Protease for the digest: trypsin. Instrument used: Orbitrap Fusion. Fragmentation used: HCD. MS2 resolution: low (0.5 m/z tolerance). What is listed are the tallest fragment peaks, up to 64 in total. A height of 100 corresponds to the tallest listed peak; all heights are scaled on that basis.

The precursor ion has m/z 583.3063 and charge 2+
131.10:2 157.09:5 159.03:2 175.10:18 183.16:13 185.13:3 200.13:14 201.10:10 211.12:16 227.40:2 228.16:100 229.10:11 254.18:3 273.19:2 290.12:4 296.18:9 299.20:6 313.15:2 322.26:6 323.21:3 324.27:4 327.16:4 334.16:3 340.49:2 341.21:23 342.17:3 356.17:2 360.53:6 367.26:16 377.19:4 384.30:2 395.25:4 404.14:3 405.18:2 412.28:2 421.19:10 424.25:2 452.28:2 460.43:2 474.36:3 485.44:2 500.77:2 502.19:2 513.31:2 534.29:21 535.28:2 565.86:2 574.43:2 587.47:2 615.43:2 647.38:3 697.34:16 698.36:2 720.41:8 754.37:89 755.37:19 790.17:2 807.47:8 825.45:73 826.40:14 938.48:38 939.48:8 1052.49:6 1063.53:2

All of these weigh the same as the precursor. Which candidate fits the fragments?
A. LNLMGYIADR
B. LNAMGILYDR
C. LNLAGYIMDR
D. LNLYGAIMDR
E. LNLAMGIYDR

C
Matches among the b and y ions: 8 for A, 8 for B, 13 for C, 9 for D and 11 for E.

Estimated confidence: 99%
Peaks accounted for: y1-H2O+ at 157.09; y1+ at 175.10; a2+ at 200.13; b2-NH3+ at 211.12; b2+ at 228.16; y2+ at 290.12; b3-NH3+ at 324.27; b3+ at 341.21; b4-NH3+ at 395.25; y3-NH3+ at 404.14; b4+ at 412.28; y3+ at 421.19; y4+ at 534.29; y4+ isotope at 535.28; p-H2O++ at 574.43; b6-NH3+ at 615.43; y5+ at 697.34; y5+ isotope at 698.36; y6+ at 754.37; y6+ isotope at 755.37; y7-H2O+ at 807.47; y7+ at 825.45; y7+ isotope at 826.40; y8+ at 938.48; y8+ isotope at 939.48; y9+ at 1052.49